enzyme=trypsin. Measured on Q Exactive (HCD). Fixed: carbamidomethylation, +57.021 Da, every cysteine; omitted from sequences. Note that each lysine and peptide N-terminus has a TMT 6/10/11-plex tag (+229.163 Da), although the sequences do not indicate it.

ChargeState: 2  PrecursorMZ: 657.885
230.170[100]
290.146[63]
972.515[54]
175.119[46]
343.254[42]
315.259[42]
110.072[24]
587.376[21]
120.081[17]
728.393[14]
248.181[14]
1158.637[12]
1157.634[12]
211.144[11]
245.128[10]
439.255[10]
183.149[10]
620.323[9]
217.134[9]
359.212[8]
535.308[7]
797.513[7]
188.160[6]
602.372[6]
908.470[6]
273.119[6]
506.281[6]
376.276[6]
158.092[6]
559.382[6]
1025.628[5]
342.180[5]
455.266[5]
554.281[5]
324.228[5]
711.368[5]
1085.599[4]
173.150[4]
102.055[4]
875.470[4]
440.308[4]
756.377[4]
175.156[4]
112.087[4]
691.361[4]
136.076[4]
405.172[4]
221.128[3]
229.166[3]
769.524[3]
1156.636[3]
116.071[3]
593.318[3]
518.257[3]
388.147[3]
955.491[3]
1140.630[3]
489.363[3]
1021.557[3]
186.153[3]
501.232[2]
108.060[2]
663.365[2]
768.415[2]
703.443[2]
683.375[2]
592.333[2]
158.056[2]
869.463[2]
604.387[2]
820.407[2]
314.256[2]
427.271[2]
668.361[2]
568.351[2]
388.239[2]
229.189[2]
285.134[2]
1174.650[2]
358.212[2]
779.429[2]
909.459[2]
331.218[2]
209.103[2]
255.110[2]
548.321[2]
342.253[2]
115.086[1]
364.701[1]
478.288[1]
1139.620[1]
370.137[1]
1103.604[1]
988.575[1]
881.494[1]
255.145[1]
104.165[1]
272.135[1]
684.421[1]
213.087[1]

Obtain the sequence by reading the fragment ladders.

Precursor: m/z 657.885; charge: 2+; neutral mass: 1313.755 Da.

The y series goes from the C-terminus, and its starting value is water plus a proton (19.018):
y1 175.119: +156.101 = R
y2 290.146: +115.027 = D
y3 405.172: +115.026 = D
y4 518.257: +113.085 = L/I
y6 728.393: +210.136 = maybe L/I + P; order not shown
y7 875.470: +147.077 = F
y8 972.515: +97.045 = P
From the last y ion to the whole peptide (MH+): 342.25 = L/I with the terminal +229.16

We read the b series from the N-terminus, starting from a proton (1.007):
b1 343.254: +342.247 = L/I with the terminal +229.16
b2 440.308: +97.054 = P
b3 587.376: +147.068 = F
b5 797.513: +210.137 = maybe L/I + P; order not shown
b7 1025.628: +228.115 = maybe D + L/I, or E + V; order not shown
Last b ion to whole peptide (MH+, less water): 271.12 = maybe D + R; order not shown

Combined: LPF{210.137}LDDR. These steps give only the mass of each gap. I and L are not distinguished.

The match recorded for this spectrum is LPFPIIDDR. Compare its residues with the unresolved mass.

PI weighs 210.137, for the gap of 210.137.
Calculated mass 1313.755 Da; observed 1313.755 Da.

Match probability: 0.99
Annotated peaks: {"whole tag": 230.170, "y2": 290.146, "y8": 972.515, "y1": 175.119, "b1": 343.254, "a1": 315.259, "b3": 587.376, "F immonium": 120.081, "y6": 728.393, "int(PI)": 211.144, "int(PF)": 245.128, "int(PIID)": 439.255, "int(PI-28)": 183.149, "int(PF-28)": 217.134, "b5": 797.513, "y2-17": 273.119, "y1-17": 158.092, "a3": 559.382, "b7": 1025.628, "int(PFP)": 342.180, "int(PFPI)": 455.266, "int(PIIDD)": 554.281, "int(PII)": 324.228, "y6-17": 711.368, "y7": 875.470, "b2": 440.308, "R-17 immonium": 112.087, "y3": 405.172, "y4": 518.257, "y3-17": 388.147, "y8-17": 955.491, "y4-17": 501.232, "int(PFPIID)": 683.375, "int(PFPII)": 568.351, "int(FPI)": 358.212, "y6^2+": 364.701, "y2-18": 272.135}